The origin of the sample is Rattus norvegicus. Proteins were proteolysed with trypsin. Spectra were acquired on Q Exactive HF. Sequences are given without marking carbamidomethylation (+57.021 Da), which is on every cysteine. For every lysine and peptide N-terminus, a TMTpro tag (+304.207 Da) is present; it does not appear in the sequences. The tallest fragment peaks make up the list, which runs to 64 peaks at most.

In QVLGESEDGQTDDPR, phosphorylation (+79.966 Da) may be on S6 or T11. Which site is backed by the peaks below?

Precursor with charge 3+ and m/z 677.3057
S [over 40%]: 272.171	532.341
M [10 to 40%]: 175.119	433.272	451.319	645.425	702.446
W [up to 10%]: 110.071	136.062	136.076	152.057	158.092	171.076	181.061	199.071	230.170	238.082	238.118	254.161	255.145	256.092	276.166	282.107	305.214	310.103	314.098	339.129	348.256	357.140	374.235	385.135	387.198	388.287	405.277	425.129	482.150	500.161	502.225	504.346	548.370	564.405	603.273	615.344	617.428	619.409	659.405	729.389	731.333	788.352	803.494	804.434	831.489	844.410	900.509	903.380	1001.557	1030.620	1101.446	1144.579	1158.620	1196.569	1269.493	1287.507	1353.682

y5 at 603.273, y7 at 788.352 and y8 at 903.380: consistent with S6, not with T11. QVLGES[+79.9663]EDGQTDDPR, modified at S6.

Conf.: secure
Assignments: 158.092 [y1-NH3]; 175.119 [y1]; 254.161 [y2-H2O]; 255.145 [y2-NH3]; 272.171 [y2]; 305.214 [whole tag]; 387.198 [y3]; 405.277 [a1]; 433.272 [b1]; 502.225 [y4]; 504.346 [a2]; 532.341 [b2]; 603.273 [y5]; 617.428 [a3]; 645.425 [b3]; 702.446 [b4]; 731.333 [y6]; 788.352 [y7]; 803.494 [a5]; 831.489 [b5]; 900.509 [b6-H3PO4]; 903.380 [y8]; 1101.446 [y10-H3PO4]; 1144.579 [b8-H3PO4]; 1287.507 [y12-H3PO4]